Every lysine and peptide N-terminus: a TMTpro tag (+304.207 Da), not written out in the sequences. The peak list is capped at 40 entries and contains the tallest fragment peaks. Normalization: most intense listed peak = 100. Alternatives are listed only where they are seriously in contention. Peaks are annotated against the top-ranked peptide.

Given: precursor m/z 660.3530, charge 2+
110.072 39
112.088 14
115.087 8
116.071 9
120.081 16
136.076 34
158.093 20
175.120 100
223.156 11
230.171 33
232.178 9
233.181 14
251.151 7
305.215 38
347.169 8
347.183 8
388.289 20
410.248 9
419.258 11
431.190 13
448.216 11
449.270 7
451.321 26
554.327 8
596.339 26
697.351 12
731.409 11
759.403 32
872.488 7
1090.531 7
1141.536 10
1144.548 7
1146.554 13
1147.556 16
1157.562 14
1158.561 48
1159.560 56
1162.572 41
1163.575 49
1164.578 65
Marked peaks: 175.120 = y1 +R | 347.169 = y3 +GD | 448.216 = y4 +T | 449.270 = b2 +GS | 596.339 = b3 +F | 759.403 = b4 +Y | 872.488 = b5 +I | 158.093 = y1-NH3 | 431.190 = y4-NH3 | 731.409 = a4 | 112.088 = imm R-NH3 | 120.081 = imm F | 136.076 = imm Y | 305.215 = whole tag
Putative peptide: GSFYITGDR - 99%
Mods: only the fixed ones
Elemental formula: C53[13C]7H91N13[15N]2O18
Intensity explained: 38%
Backbone bonds with an ion: 6 of 8
Source protein: Acyl-coenzyme A synthetase ACSM3, mitochondrial (Acsm3, Q3UNX5)
Location: 448-456
Taxon: Mus musculus
Measured neutral mass: 1318.691 Da
Order not shown by the fragments: G1-S2, G7-D8

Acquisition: The sample material stems from Mus musculus. Liver fractions run on short gels, in-gel trypsin digestion, TMT 18-plex labelling, pooled, basic pH reverse-phase offline fractionation, nano C18 acidic LC-MS/MS (90 min) in data-dependent HCD mode. Cleaved with trypsin. Measured on Orbitrap Exploris 480 (HCD).